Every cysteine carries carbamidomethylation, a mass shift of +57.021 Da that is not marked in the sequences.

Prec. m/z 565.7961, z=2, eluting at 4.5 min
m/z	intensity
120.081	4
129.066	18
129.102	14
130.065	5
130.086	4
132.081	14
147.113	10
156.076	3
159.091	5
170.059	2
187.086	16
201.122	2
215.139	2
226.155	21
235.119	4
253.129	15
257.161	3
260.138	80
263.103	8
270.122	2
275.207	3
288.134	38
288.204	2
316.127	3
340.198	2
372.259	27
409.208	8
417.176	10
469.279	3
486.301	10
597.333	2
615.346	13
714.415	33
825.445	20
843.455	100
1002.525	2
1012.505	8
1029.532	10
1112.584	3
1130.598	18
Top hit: TWEVENPKK (0.99)
Chemical formula: C51H79N13O16 | Error: +0.8 ppm | Intensity explained: 77% | Bond coverage: 8 of 8 | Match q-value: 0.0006 | Observed mass: 1129.578 Da
Assignments:
120.081	4	?
129.066	18	?
129.102	14	y1-H2O
130.065	5	?
130.086	4	y1-NH3
132.081	14	?
147.113	10	y1
156.076	3	?
159.091	5	immonium W
170.059	2	?
187.086	16	?
201.122	2	?
215.139	2	?
226.155	21	internal PK
235.119	4	?
253.129	15	?
257.161	3	?
260.138	80	a2
263.103	8	?
270.122	2	b2-H2O
275.207	3	y2
288.134	38	b2
288.204	2	?
316.127	3	internal WE
340.198	2	internal NPK
372.259	27	y3
409.208	8	?
417.176	10	b3
469.279	3	y4-NH3
486.301	10	y4
597.333	2	y5-H2O
615.346	13	y5
714.415	33	y6
825.445	20	y7-H2O
843.455	100	y7
1002.525	2	?
1012.505	8	y8-NH3
1029.532	10	y8
1112.584	3	?
1130.598	18	?

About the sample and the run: The digestion used trypsin. Measurements were performed with Orbitrap Fusion Lumos as the instrument.